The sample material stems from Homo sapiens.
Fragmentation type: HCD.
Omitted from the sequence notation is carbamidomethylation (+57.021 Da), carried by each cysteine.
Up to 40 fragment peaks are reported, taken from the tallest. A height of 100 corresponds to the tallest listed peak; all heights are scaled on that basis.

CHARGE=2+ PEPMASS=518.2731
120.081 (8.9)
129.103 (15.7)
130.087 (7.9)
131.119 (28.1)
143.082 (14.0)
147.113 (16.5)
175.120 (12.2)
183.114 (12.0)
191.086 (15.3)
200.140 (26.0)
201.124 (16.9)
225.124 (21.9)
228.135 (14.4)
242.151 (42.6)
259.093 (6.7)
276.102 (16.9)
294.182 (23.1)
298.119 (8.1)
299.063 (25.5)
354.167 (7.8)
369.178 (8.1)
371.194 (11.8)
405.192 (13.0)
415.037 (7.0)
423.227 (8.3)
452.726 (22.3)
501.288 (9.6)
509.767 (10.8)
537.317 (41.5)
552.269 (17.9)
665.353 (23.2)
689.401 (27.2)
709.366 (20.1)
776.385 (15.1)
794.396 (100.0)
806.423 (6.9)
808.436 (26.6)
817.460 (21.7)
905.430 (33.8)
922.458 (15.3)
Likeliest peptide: LQELEEFK [0.65]; or LQEIEEFK [0.35]
Ions assigned, taking the likeliest candidate: Imm-F 120.081; y1-H2O 129.103; y1-NH3 130.087; y1 147.113; b2-NH3 225.124; b2 242.151; internal EE 259.093; y2 294.182; b3-NH3 354.167; b3 371.194; y3 423.227; y7-H2O^2 452.726; y4 552.269; y5 665.353; y6-H2O 776.385; y6 794.396; y7-NH3 905.430; y7 922.458